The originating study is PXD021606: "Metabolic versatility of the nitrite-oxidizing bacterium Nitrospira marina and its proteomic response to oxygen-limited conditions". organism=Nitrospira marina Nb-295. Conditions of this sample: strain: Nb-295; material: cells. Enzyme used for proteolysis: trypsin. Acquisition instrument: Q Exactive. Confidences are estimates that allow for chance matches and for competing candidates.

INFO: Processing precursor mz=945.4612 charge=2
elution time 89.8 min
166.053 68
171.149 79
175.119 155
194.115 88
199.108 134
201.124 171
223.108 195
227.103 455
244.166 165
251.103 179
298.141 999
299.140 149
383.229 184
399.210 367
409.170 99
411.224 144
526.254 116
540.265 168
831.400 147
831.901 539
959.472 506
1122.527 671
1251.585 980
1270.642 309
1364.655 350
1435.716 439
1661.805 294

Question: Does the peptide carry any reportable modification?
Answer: None to report.

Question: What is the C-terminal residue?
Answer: Arginine (R)

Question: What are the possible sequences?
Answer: {"VEPEAIEYGENFISHR": 0.99}

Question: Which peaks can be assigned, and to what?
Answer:
175.119 → y1
199.108 → internal EP-CO
201.124 → a2
227.103 → internal EP
298.141 → internal PEA
399.210 → y3
411.224 → internal PEAI
526.254 → b5
540.265 → internal PEAIE
831.400 → y14^2
959.472 → y8
1122.527 → y9
1251.585 → y10
1364.655 → y11
1435.716 → y12
1661.805 → y14

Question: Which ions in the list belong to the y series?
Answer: y1, y3, y8, y9, y10, y11, y12 and y14.

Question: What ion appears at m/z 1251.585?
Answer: m/z 1251.585 is y10: the last 10 residues (EYGENFISHR), charge 1+.

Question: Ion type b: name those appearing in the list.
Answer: b5.